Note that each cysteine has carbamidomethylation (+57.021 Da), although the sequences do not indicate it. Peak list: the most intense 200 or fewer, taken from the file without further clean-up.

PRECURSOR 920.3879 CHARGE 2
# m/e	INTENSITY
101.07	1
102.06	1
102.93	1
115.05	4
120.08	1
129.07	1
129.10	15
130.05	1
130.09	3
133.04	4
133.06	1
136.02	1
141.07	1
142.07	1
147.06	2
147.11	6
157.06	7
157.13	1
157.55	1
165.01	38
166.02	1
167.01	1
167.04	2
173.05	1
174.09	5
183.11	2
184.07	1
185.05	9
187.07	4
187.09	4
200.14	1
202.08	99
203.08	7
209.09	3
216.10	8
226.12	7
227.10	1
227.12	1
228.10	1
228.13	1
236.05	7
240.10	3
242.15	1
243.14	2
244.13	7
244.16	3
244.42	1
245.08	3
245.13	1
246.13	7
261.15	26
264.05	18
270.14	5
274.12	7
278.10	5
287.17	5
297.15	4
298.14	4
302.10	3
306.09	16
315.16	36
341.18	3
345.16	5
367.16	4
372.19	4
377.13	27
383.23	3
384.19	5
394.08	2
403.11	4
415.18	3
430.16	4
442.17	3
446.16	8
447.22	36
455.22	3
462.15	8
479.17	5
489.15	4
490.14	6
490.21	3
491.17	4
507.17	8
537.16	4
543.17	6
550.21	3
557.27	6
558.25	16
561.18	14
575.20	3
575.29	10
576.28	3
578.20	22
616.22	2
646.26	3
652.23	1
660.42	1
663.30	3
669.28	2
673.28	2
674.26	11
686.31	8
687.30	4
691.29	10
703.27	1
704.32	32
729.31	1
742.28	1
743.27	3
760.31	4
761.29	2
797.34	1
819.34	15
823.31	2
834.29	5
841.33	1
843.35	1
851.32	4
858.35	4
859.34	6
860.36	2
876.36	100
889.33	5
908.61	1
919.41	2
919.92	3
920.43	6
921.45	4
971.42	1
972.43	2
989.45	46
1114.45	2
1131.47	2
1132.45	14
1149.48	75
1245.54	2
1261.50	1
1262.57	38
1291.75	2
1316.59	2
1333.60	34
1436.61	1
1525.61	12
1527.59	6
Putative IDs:
#1 KNEEM(ox)EVMEVEDEGR (80%)
Peak identities:
876.36 → b7
704.32 → y6
686.31 → y6-H2O
226.12 → b2-NH3
859.34 → b7-NH3
372.19 → b3
687.30 → y6-NH3
858.35 → b7-H2O
243.14 → b2
102.06 → immonium E
227.12 → b2-NH3 isotope

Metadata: Sample source (organism): Homo sapiens. Experimental condition: strain: peripheral blood mononuclear cells; material: whole cell lysate; extract: affinity pull-down on immobilised UNC0965 (biotinylated UNC0638). The digest was prepared with trypsin. The mass spectrometer used for acquisition was Q Exactive. Where isotope peaks gave a fragment's charge, it was converted to its singly charged m/z.